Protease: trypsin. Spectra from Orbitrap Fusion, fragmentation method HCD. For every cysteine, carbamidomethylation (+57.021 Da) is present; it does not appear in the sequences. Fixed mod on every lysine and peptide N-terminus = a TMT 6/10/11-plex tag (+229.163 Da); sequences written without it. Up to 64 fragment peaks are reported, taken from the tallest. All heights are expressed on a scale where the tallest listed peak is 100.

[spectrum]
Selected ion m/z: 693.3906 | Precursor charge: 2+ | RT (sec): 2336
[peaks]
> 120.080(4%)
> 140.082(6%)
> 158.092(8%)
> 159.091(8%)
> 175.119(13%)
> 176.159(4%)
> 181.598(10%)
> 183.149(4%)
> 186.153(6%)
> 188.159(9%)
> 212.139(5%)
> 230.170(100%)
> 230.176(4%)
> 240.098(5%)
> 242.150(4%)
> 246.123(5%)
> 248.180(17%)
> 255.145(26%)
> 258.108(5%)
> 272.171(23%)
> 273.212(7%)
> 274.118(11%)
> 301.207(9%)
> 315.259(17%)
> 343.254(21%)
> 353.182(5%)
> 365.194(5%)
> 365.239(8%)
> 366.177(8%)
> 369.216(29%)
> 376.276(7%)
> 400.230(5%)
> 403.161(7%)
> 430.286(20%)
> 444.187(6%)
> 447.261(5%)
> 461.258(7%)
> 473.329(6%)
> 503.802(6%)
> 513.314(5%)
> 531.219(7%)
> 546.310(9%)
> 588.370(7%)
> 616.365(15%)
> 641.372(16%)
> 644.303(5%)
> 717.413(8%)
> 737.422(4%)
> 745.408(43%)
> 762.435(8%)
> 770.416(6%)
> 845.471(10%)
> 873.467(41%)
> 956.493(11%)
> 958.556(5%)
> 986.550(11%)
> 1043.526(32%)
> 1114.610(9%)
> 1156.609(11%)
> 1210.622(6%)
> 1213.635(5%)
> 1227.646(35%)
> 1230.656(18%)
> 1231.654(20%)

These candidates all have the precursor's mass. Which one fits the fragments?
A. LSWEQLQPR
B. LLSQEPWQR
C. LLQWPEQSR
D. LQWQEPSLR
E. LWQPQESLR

Candidate A.

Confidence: confident, 99%
Marked peaks: 158.092 is y1-NH3; 159.091 is immonium W; 175.119 is y1; 230.170 is tag ion; 240.098 is internal EQ-H2O; 242.150 is internal QL; 246.123 is internal SW-CO; 255.145 is y2-NH3; 258.108 is internal EQ; 272.171 is y2; 274.118 is internal SW; 315.259 is a1; 343.254 is b1; 400.230 is y3; 403.161 is internal SWE; 430.286 is b2; 444.187 is internal WEQ; 513.314 is y4; 531.219 is internal SWEQ; 588.370 is a3; 616.365 is b3; 641.372 is y5; 717.413 is a4; 745.408 is b4; 770.416 is y6; 845.471 is a5; 873.467 is b5; 956.493 is y7; 958.556 is a6; 986.550 is b6; 1043.526 is y8; 1114.610 is b7